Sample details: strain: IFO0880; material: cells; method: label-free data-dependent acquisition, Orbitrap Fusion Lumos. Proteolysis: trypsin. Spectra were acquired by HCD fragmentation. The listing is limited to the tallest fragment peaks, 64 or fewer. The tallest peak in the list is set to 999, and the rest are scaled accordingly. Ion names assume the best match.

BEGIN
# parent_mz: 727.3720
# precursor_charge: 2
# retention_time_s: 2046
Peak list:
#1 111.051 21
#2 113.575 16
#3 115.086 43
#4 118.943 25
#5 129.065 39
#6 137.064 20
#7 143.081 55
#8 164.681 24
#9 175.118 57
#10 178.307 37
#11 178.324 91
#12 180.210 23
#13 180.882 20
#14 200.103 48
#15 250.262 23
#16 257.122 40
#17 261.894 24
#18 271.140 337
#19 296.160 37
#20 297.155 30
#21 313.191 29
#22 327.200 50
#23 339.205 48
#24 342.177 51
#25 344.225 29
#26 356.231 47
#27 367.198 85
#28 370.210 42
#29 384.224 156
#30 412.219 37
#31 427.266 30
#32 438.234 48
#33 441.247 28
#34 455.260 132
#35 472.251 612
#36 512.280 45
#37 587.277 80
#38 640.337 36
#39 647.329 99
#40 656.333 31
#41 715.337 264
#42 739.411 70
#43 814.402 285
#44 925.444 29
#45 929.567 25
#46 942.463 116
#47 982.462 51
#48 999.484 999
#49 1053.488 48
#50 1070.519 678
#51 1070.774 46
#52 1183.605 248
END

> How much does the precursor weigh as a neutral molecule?
Subtract 1.00728 from the m/z and multiply the result by 2: 1452.729 Da.

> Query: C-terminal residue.
R = arginine.

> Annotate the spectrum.
y1 +R at 175.12; y4 +PAE at 472.25; y5 +D at 587.28; y6 +Q at 715.34; y7 +V at 814.40; y8 +Q at 942.46; y9 +G at 999.48; y10 +A at 1070.52; y11 +L at 1183.61; y12 2+ +Q at 656.33; b2 +AA at 143.08; b3 +Q at 271.14; b4 +L at 384.22; b5 +A at 455.26; b6 +G at 512.28; b7 +Q at 640.34; b8 +V at 739.41; y9-NH3 at 982.46; y10-NH3 at 1053.49; y12-H2O 2+ at 647.33; b4-NH3 at 367.20; b5-NH3 at 438.23; a2 at 115.09; a4 at 356.23; a5 at 427.27; int(AG) at 129.07; int(AQ) at 200.10; int(AGQ) at 257.12; int(QLAG) at 370.21

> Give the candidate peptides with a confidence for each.
AAQLAGQVQDPAER
Conf.: near certain, 99%
Not ruled out: none close

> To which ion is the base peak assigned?
The peak at m/z 999.484 is the ion y9, which here means the last 9 residues (GQVQDPAER), charge 1+.